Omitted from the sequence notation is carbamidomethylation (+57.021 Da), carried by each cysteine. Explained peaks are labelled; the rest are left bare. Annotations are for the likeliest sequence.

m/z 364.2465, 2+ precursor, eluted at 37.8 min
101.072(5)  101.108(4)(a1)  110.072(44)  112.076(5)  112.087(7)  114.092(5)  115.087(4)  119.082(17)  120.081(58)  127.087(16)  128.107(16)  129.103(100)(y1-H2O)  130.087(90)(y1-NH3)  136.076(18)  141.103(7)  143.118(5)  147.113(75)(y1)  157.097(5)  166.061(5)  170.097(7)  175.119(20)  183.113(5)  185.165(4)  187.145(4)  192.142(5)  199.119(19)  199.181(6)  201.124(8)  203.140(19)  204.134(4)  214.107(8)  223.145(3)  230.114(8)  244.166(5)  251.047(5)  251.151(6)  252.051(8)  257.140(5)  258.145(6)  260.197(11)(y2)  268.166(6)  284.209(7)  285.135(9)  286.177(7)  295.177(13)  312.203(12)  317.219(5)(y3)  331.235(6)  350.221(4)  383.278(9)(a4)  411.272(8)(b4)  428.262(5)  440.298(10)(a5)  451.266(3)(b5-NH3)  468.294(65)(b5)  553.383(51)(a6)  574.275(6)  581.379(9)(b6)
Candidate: KKPGGLK 65%
Precursor neutral mass: 726.478 Da

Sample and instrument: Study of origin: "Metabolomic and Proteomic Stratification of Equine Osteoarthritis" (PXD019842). The sample was taken from Equus caballus. Conditions of this sample: material: synovial fluid; extract: ProteoMiner depleted. The protease used was trypsin. Data were collected on Q Exactive.